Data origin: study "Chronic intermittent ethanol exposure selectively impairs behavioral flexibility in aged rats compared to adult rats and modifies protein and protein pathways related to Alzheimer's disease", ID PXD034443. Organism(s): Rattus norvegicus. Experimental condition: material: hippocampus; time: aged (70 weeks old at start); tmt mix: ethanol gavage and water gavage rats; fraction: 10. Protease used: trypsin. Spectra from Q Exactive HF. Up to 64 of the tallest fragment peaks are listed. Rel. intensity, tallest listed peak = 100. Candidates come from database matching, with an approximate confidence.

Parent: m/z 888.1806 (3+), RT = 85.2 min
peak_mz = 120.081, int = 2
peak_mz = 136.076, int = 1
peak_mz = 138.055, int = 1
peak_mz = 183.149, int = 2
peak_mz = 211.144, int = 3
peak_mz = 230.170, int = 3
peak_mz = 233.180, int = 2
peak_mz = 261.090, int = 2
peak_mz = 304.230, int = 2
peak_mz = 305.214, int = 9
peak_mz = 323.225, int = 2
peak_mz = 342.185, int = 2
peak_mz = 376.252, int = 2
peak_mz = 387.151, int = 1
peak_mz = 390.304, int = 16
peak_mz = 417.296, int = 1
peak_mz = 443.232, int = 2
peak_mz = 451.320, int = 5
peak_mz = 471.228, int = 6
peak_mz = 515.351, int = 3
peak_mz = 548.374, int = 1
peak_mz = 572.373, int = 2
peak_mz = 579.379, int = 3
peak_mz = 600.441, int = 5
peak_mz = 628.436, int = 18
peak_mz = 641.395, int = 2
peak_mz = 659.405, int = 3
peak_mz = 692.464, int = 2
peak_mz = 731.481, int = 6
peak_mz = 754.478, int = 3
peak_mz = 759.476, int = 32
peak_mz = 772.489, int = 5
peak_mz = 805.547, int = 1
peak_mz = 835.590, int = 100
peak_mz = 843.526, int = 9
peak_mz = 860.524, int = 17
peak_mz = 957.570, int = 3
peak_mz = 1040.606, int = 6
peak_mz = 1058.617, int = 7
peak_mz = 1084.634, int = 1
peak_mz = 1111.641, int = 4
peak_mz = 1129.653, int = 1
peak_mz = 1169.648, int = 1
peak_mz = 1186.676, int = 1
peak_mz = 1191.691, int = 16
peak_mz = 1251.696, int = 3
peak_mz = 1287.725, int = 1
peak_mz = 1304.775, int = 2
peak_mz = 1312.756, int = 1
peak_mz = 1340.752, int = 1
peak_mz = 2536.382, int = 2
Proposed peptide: (tmtpro)-APVSLANTAGTAIPSSDLLQK(tmtpro) (confident, 99%)
PTMs: a TMTpro tag on the N-terminus and a TMTpro tag on K21
Precursor error: +0.1 ppm
Matched intensity: 28%
Backbone bonds with an ion: 16 of 20
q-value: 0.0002
Measured neutral mass: 2661.520 Da
Fragment assignments:
y1 451.320
y2 579.379
y3 692.464
y4 805.547
y8 1191.691
y9 1304.775
b1 376.252
b3 572.373
b4 659.405
b5 772.489
b6 843.526
b7 957.570
b8 1058.617
b9 1129.653
b10 1186.676
b11 1287.725
b4-H2O 641.395
b5-H2O 754.478
b8-H2O 1040.606
b9-H2O 1111.641
b10-NH3 1169.648
b12-H2O 1340.752
internal PSSD 387.151
intact tag 305.214